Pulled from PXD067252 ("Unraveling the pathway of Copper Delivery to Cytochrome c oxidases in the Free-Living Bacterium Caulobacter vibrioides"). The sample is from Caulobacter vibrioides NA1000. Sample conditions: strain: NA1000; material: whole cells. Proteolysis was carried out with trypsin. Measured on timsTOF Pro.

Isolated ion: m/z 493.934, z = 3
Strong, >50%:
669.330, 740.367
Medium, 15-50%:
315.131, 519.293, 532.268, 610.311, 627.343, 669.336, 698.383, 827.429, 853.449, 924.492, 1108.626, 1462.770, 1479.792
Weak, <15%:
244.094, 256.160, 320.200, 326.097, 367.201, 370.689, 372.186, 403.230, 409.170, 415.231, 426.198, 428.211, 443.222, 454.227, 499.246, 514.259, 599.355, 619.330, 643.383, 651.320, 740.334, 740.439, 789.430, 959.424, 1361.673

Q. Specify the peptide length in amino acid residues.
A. Residue count: 13.

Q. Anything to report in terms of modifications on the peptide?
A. No.

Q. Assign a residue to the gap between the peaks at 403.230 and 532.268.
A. The step is 129.038; glutamate (E) has residue mass 129.043 and matches it.

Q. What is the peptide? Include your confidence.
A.
- KNEALAIAHEEVR (0.99)

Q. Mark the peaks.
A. internal NE at 244.094, internal NEA at 315.131, y6++ at 370.689, b3+ at 372.186, y3+ at 403.230, a4+ at 415.231, b4-NH3+ at 426.198, internal NEAL at 428.211, b4+ at 443.222, y8-NH3++ at 454.227, y4-H2O+ at 514.259, y9++ at 519.293, y4+ at 532.268, b6-NH3+ at 610.311, y11++ at 619.330, b6+ at 627.343, y5-H2O+ at 651.320, y5+ at 669.330, y6+ at 740.367, b7+ at 740.439, y7+ at 853.449, y8+ at 924.492, y10+ at 1108.626, parent+ at 1479.792

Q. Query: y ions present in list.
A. y3, y4, y5, y6, y7, y8, y9, y10 and y11.